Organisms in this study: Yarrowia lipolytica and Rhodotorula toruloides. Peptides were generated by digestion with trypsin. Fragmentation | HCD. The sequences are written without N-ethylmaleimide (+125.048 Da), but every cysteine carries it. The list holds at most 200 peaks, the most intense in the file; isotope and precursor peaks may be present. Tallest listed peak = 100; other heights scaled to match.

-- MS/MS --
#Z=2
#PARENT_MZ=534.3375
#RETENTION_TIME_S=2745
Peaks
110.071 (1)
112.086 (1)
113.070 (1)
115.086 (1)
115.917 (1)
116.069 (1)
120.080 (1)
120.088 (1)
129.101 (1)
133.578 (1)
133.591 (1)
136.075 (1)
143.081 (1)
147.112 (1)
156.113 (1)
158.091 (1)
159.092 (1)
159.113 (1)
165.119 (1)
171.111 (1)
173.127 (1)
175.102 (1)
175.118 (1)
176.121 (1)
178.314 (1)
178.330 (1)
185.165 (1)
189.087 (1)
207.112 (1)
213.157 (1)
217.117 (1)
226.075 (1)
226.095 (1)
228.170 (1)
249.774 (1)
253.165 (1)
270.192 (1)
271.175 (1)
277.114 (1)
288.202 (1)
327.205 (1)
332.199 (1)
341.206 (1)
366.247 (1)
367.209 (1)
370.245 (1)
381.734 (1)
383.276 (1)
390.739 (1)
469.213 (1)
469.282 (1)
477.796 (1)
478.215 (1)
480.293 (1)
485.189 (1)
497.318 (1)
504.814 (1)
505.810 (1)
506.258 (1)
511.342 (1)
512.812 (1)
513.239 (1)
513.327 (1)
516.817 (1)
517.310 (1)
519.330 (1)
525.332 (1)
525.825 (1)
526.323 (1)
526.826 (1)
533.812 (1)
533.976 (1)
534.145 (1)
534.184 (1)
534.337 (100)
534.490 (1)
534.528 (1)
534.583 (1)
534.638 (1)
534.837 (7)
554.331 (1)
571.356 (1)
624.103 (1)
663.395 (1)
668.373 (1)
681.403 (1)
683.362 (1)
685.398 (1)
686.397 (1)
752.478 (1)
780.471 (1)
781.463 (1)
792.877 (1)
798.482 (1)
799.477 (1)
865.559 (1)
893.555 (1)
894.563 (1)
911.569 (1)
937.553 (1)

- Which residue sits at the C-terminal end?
  Arginine, written R.

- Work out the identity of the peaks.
  175.118 = y1, 288.202 = y2, 571.356 = y5, 685.398 = y6, 798.482 = y7, 477.796 = y8++, 270.192 = b2, 383.276 = b3, 497.318 = b4, 681.403 = b6, 341.206 = b6++, 780.471 = b7, 390.739 = b7++, 893.555 = b8, 158.091 = y1-NH3, 271.175 = y2-NH3, 370.245 = y3-NH3, 554.331 = y5-NH3, 668.373 = y6-NH3, 937.553 = y8-NH3, 469.282 = y8-NH3++, 253.165 = b2-NH3, 366.247 = b3-NH3, 480.293 = b4-NH3, 663.395 = b6-H2O, 332.199 = b6-H2O++, 381.734 = b7-H2O++, 752.478 = a7, 865.559 = a8, 525.332 = p-H2O++, 525.825 = p-NH3++, 534.337 = p++, 185.165 = int. VL-CO, 213.157 = int. VL, 112.086 = imm R-NH3, 176.121 = y1 iso1, 526.323 = p-NH3++ iso1, 526.826 = p-NH3++ iso2, 686.397 = y6 iso1, 894.563 = b8 iso1

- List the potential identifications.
  - LRLNPSVLR	very high, 99%

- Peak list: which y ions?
  y1, y2, y5, y6, y7 and y8.

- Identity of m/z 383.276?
  m/z 383.276 is identified as b3, representing the first 3 residues (LRL), charge 1+.

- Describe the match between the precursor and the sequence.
  The expected m/z is 534.3378, making the error -0.6 ppm.

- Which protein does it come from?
  BY PROTMAP: gi|472587467|gb|EMS24963.1| 37S ribosomal protein mrp17 [Rhodosporidium toruloides NP11] gi|647398516|emb|CDR42532.1| RHTO0S07e00584g1_1 [Rhodosporidium toruloides] (FGENESH: predicted gene_12.22, A0A0K3CS46, Rhodotorula toruloides), residues 91 to 99 (not unique: other genes encoding it, 2).